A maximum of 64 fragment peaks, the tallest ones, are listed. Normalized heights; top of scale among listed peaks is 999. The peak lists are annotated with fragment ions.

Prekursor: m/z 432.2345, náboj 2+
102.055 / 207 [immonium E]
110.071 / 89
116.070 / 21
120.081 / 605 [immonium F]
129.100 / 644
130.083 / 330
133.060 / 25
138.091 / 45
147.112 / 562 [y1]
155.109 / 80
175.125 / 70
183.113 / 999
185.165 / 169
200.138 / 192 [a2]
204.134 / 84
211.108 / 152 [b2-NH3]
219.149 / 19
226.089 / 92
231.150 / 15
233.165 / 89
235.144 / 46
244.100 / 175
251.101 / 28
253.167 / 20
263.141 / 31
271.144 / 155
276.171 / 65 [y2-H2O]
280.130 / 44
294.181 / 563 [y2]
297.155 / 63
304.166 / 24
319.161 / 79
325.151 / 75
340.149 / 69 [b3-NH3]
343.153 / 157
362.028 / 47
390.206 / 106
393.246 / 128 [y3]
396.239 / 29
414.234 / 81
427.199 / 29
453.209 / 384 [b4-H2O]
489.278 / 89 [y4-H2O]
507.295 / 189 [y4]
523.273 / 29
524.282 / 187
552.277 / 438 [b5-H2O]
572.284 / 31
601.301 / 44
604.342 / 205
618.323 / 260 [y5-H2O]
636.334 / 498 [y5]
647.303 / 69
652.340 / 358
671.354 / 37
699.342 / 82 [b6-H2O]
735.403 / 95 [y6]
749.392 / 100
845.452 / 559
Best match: QVENVFK (firm, 99%)
Modifications: none | Theoretical neutral mass: 862.4549 Da | Share of listed intensity explained: 45% | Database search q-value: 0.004 | Cleavage: one end was not made by the enzyme

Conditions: The proteins had been digested by trypsin.